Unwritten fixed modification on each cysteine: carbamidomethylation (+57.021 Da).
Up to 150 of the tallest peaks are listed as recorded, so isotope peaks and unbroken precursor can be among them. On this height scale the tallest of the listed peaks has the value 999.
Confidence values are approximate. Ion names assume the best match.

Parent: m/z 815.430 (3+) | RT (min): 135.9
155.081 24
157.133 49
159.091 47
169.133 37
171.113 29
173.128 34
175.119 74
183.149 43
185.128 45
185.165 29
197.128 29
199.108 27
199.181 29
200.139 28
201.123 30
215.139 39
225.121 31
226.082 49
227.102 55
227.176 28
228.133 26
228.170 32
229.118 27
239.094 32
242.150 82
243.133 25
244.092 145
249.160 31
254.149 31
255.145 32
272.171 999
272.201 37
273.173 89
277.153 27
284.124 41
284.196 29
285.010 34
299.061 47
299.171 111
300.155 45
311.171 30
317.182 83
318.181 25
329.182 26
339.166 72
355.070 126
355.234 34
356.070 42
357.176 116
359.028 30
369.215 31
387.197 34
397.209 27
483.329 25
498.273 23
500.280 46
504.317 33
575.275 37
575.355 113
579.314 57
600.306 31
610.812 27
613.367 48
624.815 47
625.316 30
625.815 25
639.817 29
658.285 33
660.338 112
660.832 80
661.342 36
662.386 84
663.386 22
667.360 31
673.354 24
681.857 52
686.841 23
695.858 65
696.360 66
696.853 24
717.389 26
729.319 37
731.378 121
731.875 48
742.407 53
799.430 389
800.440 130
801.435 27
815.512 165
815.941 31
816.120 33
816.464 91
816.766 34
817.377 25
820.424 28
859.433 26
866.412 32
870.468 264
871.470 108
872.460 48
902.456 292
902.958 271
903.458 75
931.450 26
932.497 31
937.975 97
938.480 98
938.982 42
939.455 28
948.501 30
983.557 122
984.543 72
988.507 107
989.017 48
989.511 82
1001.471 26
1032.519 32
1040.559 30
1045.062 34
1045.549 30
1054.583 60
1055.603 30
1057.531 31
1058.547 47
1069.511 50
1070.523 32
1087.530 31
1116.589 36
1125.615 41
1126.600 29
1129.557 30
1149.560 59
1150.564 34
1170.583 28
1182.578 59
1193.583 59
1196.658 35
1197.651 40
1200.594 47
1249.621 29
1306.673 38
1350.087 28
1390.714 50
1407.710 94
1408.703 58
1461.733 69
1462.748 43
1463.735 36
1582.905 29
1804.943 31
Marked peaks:
y1: 175.119
y2: 272.171
y3: 387.197
y4: 500.280
y5: 613.367
y6: 742.407
y7: 799.430
y8: 870.468
y9: 983.557
y10: 1054.583
y11: 1125.615
y12: 1196.658
b2: 228.170
b4: 504.317
b5: 575.355
b6: 662.386
b10: 1149.560
b10²⁺: 575.275
b11²⁺: 624.815
b12²⁺: 660.338
b13: 1390.714
b13²⁺: 695.858
b14: 1461.733
b14²⁺: 731.378
y2-NH3: 255.145
b13-H2O²⁺: 686.841
b22-H2O²⁺: 1126.600
internal LA-CO: 157.133
internal VA: 171.113
internal LA: 185.128
internal PE-CO: 199.108
internal II-CO: 199.181
internal ID-CO: 201.123
internal EI-CO: 215.139
internal EI-H2O: 225.121
internal PE: 227.102
internal II: 227.176
internal ID: 229.118
internal VAA: 242.150
internal EI: 243.133
internal YL-CO: 249.160
internal YL: 277.153
internal GEI: 300.155
internal LASP: 369.215
internal PETCVA: 658.285
y2 13C: 273.173
b11²⁺ 13C: 625.316
b11²⁺ 13C2: 625.815
b6 13C: 663.386
b13²⁺ 13C: 696.360
b14²⁺ 13C: 731.875
y7 13C: 800.440
y8 13C: 871.470
b10 13C: 1150.564
y12 13C: 1197.651
b14 13C: 1462.748
Likeliest peptide: KVYLASPETCVAAAIAGEIIDPR
Match probability: 0.99
Modified residues: only the fixed ones
Calculated monoisotopic mass: 2443.2781 Da
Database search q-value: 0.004
Protein: Aconitate hydratase A (aco, O67656)
Observed mass: 2443.268 Da

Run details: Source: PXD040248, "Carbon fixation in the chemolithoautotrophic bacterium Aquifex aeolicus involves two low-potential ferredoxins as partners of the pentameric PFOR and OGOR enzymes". The sample material stems from Aquifex aeolicus. Protease used: trypsin. Precursors were fragmented using HCD; instrument: Q Exactive.